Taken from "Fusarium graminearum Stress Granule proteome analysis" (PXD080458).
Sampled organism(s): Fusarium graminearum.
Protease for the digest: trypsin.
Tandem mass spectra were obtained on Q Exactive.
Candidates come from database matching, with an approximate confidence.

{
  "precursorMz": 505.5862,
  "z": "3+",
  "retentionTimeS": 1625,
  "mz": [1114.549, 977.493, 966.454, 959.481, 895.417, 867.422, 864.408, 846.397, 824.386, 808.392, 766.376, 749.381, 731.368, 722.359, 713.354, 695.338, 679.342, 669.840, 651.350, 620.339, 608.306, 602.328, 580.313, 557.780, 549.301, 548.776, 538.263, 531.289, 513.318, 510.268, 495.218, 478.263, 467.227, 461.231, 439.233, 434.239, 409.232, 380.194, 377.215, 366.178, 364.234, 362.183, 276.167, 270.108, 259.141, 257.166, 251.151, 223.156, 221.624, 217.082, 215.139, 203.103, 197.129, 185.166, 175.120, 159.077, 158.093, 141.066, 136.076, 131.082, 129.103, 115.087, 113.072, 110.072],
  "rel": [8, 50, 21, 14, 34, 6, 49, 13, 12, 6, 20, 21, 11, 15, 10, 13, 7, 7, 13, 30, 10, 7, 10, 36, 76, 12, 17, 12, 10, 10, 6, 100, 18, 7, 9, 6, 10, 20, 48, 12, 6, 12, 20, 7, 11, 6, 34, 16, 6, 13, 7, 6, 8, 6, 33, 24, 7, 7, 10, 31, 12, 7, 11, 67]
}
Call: ASELHLDEAATTTR
Probability correct: 0.99
Monoisotopic mass: 1513.7372 Da
Mass error: -0.3 ppm
Share of listed intensity explained: 85%
Cleavages seen: 12 of 13
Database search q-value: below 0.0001
Species: Gibberella zeae
Neutral mass: 1513.737 Da
Order not shown by the fragments: E3-L4
Marked peaks:
m/z 478.263: y4
m/z 549.301: y5
m/z 110.072: immonium H
m/z 977.493: y9
m/z 864.408: y8
m/z 377.215: y3
m/z 557.780: y10(2+)
m/z 895.417: b8
m/z 251.151: internal LH
m/z 175.120: y1
m/z 131.082: a2
m/z 620.339: y6
m/z 159.077: b2
m/z 966.454: b9
m/z 749.381: y7
m/z 766.376: b7
m/z 276.167: y2
m/z 380.194: internal ELH
m/z 467.227: internal SELH
m/z 538.263: b5
m/z 223.156: internal LH-28
m/z 722.359: y13(2+)
m/z 959.481: y9-18
m/z 651.350: b6
m/z 846.397: y8-18
m/z 217.082: internal SE
m/z 362.183: internal ELH-18
m/z 531.289: y5-18
m/z 548.776: y10-18(2+)
m/z 366.178: internal HLD
m/z 259.141: y2-17
m/z 731.368: y7-18
m/z 713.354: y13-18(2+)
m/z 510.268: a5
m/z 1114.549: y10
m/z 669.840: y12-18(2+)
m/z 141.066: b2-18
m/z 158.093: y1-17
m/z 602.328: y6-18
m/z 270.108: b3-18
m/z 867.422: a8
m/z 495.218: internal HLDE
m/z 203.103: internal TT
m/z 364.234: internal LHL